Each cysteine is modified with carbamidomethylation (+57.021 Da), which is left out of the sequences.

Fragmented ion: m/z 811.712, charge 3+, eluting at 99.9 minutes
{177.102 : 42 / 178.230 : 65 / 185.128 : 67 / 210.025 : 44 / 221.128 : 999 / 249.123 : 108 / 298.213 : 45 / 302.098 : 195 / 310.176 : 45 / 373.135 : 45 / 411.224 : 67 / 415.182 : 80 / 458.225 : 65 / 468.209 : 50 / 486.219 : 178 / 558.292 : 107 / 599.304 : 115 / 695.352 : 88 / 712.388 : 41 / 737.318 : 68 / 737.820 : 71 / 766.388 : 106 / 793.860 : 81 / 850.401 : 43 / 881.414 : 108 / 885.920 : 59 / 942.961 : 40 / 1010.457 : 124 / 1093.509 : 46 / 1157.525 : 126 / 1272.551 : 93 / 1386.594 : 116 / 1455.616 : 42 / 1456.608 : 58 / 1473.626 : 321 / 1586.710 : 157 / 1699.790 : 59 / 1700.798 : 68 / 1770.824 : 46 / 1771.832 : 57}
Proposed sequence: TFN[+0.9840]GEIALLSNDFEDAHFTYK (90%)
Monoisotopic mass: 2432.1172 Da
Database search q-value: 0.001
Measured neutral mass: 2432.114 Da
Assigned peaks: 221.128 [a2], 1473.626 [y12], 302.098 [N[+0.9840]GE internal], 1586.710 [y13], 1157.525 [y9], 1010.457 [y8], 1386.594 [y11], 249.123 [b2], 881.414 [y7], 558.292 [y4], 766.388 [y6], 1272.551 [y10], 695.352 [y5], 793.860 [y13++], 415.182 [N[+0.9840]GEI internal], 737.820 [y12++ 13C], 737.318 [y12++], 1700.798 [y14 13C], 411.224 [y3], 185.128 [IA internal], 1699.790 [y14], 885.920 [y15++], 1456.608 [y12-NH3], 1771.832 [y15 13C], 1770.824 [y15], 310.176 [y2], 298.213 [IAL internal], 850.401 [y14++], 1455.616 [y12-H2O]

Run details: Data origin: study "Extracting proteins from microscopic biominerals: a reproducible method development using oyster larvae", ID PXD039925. The sample originates from Magallana hongkongensis. Conditions of this sample: material: larval shell; time: larva. Proteolytic enzyme: trypsin. Mass spectrometer Orbitrap Fusion Lumos, fragmentation HCD.